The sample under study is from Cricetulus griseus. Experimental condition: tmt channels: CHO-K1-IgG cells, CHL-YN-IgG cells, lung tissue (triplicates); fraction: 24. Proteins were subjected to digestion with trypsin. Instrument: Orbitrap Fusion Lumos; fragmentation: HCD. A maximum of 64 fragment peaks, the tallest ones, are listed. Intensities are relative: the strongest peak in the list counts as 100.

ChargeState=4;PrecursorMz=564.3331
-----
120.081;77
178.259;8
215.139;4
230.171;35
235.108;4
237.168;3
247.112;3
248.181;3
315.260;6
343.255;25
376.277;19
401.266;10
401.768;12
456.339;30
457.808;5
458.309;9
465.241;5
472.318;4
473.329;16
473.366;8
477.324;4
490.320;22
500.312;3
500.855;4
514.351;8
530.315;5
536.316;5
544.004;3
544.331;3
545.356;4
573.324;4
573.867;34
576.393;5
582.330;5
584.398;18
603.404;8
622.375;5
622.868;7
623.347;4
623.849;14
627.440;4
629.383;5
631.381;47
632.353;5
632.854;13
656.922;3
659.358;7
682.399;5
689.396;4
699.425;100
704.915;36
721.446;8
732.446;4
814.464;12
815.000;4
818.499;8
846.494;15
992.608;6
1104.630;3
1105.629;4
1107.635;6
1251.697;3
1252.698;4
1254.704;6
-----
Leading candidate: [TMT6plex]-LLQDFFN[Deamidated]GK[TMT6plex]ELNK[TMT6plex]
Estimated probability: 0.50
Runners-up: [TMT6plex]-ILQDFFN[Deamidated]GK[TMT6plex]ELNK[TMT6plex] - 0.50
Fragment matches, taking the likeliest candidate: b4 (699.425), imm. F (120.081), y7^2 (631.381), y8^2 (704.915), intact tag (230.171), y6^2 (573.867), b2 (456.339), b1 (343.255), y2 (490.320), y1 (376.277), b3 (584.398), b5 (846.494), y3 (603.404), a5 (818.499), internal-N[Deamidated]GK[TMT6plex]E (659.358), y7-17^2 (622.868), a1 (315.260), b4-17 (682.399), y7-18^2 (622.375), internal-N[Deamidated]GK[TMT6plex] (530.315), y4 (732.446), y5^2 (545.356), internal-GK[TMT6plex]E (544.331)